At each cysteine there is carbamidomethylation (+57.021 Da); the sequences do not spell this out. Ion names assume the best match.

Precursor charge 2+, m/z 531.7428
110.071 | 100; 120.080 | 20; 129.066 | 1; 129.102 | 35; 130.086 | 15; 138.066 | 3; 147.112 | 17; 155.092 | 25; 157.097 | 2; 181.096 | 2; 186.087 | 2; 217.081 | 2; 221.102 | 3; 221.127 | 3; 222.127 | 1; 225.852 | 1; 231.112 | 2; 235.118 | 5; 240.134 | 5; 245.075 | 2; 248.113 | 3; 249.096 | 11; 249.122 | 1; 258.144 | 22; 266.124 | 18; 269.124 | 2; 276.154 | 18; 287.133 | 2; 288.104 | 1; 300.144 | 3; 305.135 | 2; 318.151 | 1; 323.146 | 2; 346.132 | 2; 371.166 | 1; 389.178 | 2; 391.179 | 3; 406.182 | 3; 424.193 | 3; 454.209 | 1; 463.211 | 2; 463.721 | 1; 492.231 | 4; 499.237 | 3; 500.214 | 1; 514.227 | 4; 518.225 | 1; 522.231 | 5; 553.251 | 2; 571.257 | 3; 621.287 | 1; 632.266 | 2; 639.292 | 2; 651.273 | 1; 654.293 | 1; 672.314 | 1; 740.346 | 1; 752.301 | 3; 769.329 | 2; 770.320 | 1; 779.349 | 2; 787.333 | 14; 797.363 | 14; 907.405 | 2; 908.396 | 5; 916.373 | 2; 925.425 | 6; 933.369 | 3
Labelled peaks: 147.11 is y1, 276.15 is y2, 391.18 is y3, 492.23 is y4, 639.29 is y5, 740.35 is y6, 797.36 is y7, 925.43 is y8, 463.21 is y8(2+), 266.12 is b2, 323.15 is b3, 424.19 is b4, 571.26 is b5, 672.31 is b6, 787.33 is b7, 916.37 is b8, 129.10 is y1-18, 130.09 is y1-17, 258.14 is y2-18, 621.29 is y5-18, 779.35 is y7-18, 907.41 is y8-18, 908.40 is y8-17, 454.21 is y8-18(2+), 248.11 is b2-18, 249.10 is b2-17, 305.14 is b3-18, 406.18 is b4-18, 553.25 is b5-18, 654.29 is b6-18, 769.33 is b7-18, 770.32 is b7-17, 186.09 is int(QG), 217.08 is int(TD), 221.13 is int(TF-28), 231.11 is int(TF-18), 245.08 is int(DE), 249.12 is int(TF), 269.12 is int(QGT-18), 287.13 is int(QGT), 110.07 is imm. H, 120.08 is imm. F
Possible peptides:
1. HQGTFTDEK (0.99)
Modified residues: none; Theoretical neutral mass: 1061.4778 Da; Explained intensity: 81%; Cleavages seen: 8 of 8; Protein match: SWI/SNF complex subunit SMARCC1 (SMARCC1, Q92922); Position in protein: 191-199; Precursor neutral mass: 1061.471 Da; Stretches of unproven order: none

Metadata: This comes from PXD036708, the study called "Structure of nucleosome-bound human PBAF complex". Organism: Homo sapiens. The sample: strain: Expi293F; material: purified recombinant PBAF complex bound to acetylated nucleosome; treatment: DSS cross-linking with ADP-BeF3. Proteins were subjected to digestion with trypsin. Fragmentation by HCD; spectra measured on Q Exactive.